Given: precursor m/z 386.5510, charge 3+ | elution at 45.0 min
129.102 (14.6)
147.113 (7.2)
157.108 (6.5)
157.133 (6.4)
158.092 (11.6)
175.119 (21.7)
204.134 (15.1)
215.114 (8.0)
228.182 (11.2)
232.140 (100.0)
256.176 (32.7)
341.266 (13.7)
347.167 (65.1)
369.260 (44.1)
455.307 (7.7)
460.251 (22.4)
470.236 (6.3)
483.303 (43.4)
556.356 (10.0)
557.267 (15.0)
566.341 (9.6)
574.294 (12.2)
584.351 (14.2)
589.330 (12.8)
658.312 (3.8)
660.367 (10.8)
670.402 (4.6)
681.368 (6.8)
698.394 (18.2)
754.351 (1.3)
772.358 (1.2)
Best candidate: RVLNTNIDGR (almost certain)
Modified residues: none
Mass error: -0.1 ppm
Matched intensity: 87%
Stretches of unproven order: R1-V2
Labelled peaks:
y(2): 232.140
y(3): 347.167
b(3): 369.260
b(4): 483.303
b(2): 256.176
y(4): 460.251
y(1): 175.119
b(6): 698.394
y(5)-NH3: 557.267
b(5): 584.351
a(3): 341.266
y(5): 574.294
y(1)-NH3: 158.092
a(2): 228.182
a(5): 556.356
b(5)-H2O: 566.341
y(2)-NH3: 215.114
a(4): 455.307
b(6)-NH3: 681.368
y(1)-H2O: 157.108
a(6): 670.402
y(6)-NH3: 658.312
y(7)-NH3: 772.358

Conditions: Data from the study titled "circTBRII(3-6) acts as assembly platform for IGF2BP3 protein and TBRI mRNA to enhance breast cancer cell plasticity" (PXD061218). The biological source of the sample is Homo sapiens. Digestion protease: trypsin. Setup: Orbitrap Exploris 480, HCD.